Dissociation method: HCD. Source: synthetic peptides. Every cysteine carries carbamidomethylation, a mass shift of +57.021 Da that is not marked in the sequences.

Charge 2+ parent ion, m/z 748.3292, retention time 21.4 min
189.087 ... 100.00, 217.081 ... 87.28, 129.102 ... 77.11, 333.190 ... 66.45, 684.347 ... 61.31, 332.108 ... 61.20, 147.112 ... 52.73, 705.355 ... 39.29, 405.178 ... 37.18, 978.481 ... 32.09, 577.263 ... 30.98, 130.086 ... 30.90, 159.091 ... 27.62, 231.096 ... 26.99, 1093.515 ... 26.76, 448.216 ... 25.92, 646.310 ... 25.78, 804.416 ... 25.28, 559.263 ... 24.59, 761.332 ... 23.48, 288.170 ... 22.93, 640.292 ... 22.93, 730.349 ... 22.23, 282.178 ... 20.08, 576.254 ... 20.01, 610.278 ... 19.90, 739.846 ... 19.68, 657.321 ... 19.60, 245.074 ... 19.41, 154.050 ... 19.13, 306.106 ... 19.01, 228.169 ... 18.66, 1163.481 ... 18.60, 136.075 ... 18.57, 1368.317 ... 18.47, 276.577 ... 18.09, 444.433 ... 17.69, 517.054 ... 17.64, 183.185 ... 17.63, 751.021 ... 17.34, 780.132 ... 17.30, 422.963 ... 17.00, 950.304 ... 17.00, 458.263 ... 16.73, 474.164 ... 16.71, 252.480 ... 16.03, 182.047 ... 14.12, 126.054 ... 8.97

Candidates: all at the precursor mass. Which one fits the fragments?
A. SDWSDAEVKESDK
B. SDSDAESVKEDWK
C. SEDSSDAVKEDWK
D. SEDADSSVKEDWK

D
How many b and y ions match? 1 for A, 7 for B, 10 for C and 12 for D.

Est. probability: 0.99
Labelled peaks:
m/z 129.102: y1-H2O
m/z 130.086: y1-NH3
m/z 147.112: y1
m/z 159.091: imm(W)
m/z 189.087: a2
m/z 217.081: b2
m/z 228.169: internal-VK
m/z 245.074: internal-ED
m/z 332.108: b3
m/z 333.190: y2
m/z 448.216: y3
m/z 577.263: y4
m/z 640.292: y11++
m/z 705.355: y5
m/z 804.416: y6
m/z 978.481: y8
m/z 1093.515: y9
m/z 1163.481: b11